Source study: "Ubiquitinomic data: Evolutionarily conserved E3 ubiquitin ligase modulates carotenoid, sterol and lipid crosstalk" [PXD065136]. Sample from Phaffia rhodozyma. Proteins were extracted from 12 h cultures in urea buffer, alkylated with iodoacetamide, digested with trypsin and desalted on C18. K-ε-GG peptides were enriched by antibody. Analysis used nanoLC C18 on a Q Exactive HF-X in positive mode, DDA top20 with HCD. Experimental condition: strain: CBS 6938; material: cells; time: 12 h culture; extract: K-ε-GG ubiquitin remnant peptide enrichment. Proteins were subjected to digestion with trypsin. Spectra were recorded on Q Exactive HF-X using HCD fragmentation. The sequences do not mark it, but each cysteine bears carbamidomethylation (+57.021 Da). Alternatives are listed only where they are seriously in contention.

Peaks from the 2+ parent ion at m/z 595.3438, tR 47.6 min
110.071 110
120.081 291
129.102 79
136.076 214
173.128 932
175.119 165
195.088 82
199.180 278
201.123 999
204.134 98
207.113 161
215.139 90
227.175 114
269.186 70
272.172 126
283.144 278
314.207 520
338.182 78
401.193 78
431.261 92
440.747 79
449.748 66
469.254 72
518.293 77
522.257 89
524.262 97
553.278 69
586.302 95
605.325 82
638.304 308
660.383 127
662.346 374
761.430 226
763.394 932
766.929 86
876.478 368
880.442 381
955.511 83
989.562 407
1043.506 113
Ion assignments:
y2+ +GK 204.13
y5+ +GGI 431.26
y6+ +S 518.29
y7+ +S 605.33
y8+ +G 662.35
y9+ +T 763.39
y10+ +I 876.48
y11+ +L 989.56
b2+ +TV 201.12
b3+ +L 314.21
y1-H2O+ 129.10
a2+ 173.13
int(LI-CO) 199.18
int(IT) 215.14
int(LI) 227.18
Possible sequences: {"TVLITGSSGGIGK": "near certain, 99%"}
Elemental formula: C51H92N14O18 | Precursor error: +1.4 ppm | Intensity explained: 61% | Cleavages seen: 8 of 12 | Observed mass: 1188.673 Da